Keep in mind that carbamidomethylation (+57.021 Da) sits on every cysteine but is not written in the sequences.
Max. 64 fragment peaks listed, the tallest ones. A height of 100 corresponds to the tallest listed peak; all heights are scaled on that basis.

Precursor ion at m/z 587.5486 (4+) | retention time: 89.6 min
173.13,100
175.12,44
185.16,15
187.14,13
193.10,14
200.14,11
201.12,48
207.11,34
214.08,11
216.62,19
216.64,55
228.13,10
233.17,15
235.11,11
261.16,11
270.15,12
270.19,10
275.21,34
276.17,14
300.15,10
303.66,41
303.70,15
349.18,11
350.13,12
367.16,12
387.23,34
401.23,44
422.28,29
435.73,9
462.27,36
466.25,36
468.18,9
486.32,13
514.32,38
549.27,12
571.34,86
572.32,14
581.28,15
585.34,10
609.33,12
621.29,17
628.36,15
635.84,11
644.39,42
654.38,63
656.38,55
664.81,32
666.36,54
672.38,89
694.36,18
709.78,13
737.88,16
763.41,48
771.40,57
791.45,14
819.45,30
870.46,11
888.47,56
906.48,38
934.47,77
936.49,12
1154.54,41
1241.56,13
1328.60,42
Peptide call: RIMLGTFSLSSGYYDAYFKK - 99%
Elemental formula: C110H163N25O30S
Precursor mass error: -2.8 ppm
Share of listed intensity explained: 58%
Bond coverage: 17 of 19
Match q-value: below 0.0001
From protein: Glutamyl-tRNA(Gln) amidotransferase subunit A (gatA, Q8DSG5)
Location: 356-375
Assignments:
201.12 b3++
207.11 int. FS-CO
235.11 int. FS
270.19 b2+
275.21 y2+
276.17 int. FK
350.13 int. YDA
401.23 b3+
422.28 y3+
486.32 a4+
514.32 b4+
549.27 y8++
571.34 b5+
585.34 y4+
621.29 y10++
644.39 a6+
654.38 b6-H2O+
656.38 y5+
664.81 y11++
672.38 b6+
771.40 y6+
791.45 a7+
819.45 b7+
888.47 b8-H2O+
906.48 b8+
934.47 y7+
1154.54 y9+
1241.56 y10+
1328.60 y11+

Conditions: This sample is of Streptococcus mutans serotype C origin. Experimental condition: material: cytoplasmic membrane; medium: Terleckyj defined medium; genotype: wild type. Peptides were generated by digestion with trypsin. The peptides were measured on Q Exactive HF.